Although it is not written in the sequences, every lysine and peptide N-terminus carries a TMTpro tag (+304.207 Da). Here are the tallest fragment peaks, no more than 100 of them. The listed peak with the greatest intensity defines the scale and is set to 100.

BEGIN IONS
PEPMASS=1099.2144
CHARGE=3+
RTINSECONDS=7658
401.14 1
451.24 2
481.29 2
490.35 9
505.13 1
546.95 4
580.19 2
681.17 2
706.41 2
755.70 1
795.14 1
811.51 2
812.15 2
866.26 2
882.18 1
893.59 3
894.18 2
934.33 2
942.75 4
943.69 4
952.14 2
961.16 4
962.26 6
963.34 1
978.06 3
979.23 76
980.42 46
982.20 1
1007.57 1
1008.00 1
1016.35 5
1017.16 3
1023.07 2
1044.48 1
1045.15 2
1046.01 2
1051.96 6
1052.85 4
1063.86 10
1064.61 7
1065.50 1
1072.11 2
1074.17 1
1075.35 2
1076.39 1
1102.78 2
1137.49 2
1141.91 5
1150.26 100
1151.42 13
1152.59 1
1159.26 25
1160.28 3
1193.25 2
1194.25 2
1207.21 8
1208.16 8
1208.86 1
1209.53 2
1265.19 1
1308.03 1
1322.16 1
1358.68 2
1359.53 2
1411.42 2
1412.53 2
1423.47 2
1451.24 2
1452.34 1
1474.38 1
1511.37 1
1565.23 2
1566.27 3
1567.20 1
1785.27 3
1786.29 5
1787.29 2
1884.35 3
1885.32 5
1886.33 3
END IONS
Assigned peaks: 451.24 -> y1; 490.35 -> y6²⁺; 546.95 -> y7²⁺; 706.41 -> y10²⁺; 893.59 -> b14²⁺; 1051.96 -> b17²⁺; 1102.78 -> b18²⁺; 1159.26 -> b19²⁺; 1423.47 -> b24²⁺; 1150.26 -> b19-H2O²⁺
Plausible peptides:
#1 SIGM(ox)QDAAIDENGYVM(ox)ATLPSNTEK (confidence 99%)
PTMs: oxidation on M4 and oxidation on M16
Theoretical neutral mass: 3294.6245 Da
Explained intensity: 34%
Observed mass: 3294.621 Da

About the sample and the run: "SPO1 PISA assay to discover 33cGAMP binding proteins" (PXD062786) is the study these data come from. organism=Bacillus phage SPO1. Sample details: material: phage-infected cell lysate; extract: soluble protein after heat treatment (PISA); multiplexed conditions: buffer control, 3′3′-cGAMP 200 µM, 3′3′-cGG 200 µM; heat gradient 48–58 °C. Digestion enzyme: trypsin. How were the spectra acquired? On Orbitrap Eclipse, using CID. Fragment masses are of low resolution, good to about 0.5 m/z.